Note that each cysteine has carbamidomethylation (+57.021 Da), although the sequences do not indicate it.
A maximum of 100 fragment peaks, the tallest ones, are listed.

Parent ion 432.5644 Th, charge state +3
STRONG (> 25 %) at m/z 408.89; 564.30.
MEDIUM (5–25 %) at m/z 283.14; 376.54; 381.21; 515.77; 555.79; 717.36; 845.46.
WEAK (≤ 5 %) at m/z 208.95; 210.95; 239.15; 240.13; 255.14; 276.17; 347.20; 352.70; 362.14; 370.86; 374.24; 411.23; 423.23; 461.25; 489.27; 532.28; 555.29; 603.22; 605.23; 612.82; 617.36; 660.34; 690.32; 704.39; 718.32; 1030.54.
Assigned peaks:
y11^2 564.30
y12^3 408.89
y7 717.36
y10^2 515.77
y11^3 376.54
y8 845.46
int PGQ 283.14
y11-NH3^2 555.79
y5 532.28
y12^2 612.82
y4 461.25
y8^2 423.23
int PGQK 411.23
y6 660.34
y11-H2O^2 555.29
y3 347.20
y10 1030.54
y2 276.17
Candidate peptides: {"APPGQKGQANATR": "confident, 99%"}
Calculated monoisotopic mass: 1294.6742 Da | Mass error: -2.2 ppm | Explained intensity: 87% | Bonds covered: 10 of 12 | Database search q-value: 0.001 | From protein: Microtubule-associated protein tau (MAPT, P10636) | Location: 475-487 | Species: Homo sapiens | Observed mass: 1294.671 Da | Termini: one end was not made by the enzyme | Order not shown by the fragments: G4-Q5, T12-R13

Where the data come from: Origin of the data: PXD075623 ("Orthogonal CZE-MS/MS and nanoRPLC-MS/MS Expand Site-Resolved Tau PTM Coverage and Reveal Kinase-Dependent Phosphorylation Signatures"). Taxonomy: Homo sapiens. Digestion protease: trypsin. Fragmentation: HCD; instrument: Orbitrap Exploris 480.